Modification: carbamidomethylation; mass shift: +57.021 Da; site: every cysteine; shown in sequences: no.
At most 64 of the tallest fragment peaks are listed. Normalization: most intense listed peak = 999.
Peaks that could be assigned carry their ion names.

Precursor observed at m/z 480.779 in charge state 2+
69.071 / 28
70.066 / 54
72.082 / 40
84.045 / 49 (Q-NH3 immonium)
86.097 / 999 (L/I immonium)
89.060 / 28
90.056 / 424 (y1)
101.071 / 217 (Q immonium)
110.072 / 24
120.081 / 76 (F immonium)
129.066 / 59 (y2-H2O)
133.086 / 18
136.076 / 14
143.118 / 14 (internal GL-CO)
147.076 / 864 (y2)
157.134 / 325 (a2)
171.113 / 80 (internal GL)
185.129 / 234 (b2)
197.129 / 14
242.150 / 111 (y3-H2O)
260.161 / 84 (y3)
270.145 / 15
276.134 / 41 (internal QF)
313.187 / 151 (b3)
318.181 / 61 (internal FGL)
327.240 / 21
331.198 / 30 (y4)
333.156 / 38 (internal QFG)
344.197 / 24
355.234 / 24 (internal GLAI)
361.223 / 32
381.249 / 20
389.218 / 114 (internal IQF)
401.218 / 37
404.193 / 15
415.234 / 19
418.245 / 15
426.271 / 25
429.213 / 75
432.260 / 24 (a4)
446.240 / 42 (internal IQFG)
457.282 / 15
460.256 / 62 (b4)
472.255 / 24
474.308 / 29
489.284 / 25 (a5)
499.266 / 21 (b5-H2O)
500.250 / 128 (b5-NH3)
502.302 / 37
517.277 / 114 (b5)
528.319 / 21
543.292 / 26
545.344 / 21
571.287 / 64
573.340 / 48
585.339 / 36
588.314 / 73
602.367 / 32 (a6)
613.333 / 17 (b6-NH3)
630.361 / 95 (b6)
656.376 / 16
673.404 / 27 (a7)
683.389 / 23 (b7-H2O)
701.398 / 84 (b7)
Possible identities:
* AIQFGLAIGA: firm, 99%
Chemical formula: C45H73N11O12
Monoisotopic mass: 959.5440 Da
Matched intensity: 83%
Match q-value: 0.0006
Protein's organism: Cupriavidus necator
Precursor neutral mass: 959.543 Da
Order not fixed by the main ion series: A1-I2

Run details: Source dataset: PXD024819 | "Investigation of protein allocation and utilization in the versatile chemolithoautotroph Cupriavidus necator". Taxon: Cupriavidus necator H16. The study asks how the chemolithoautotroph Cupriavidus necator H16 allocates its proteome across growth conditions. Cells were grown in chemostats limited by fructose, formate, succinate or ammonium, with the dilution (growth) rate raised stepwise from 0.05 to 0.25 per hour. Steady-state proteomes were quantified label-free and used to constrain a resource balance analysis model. Protease used: trypsin. Peptides were fragmented with HCD and the spectra were recorded on Q Exactive HF.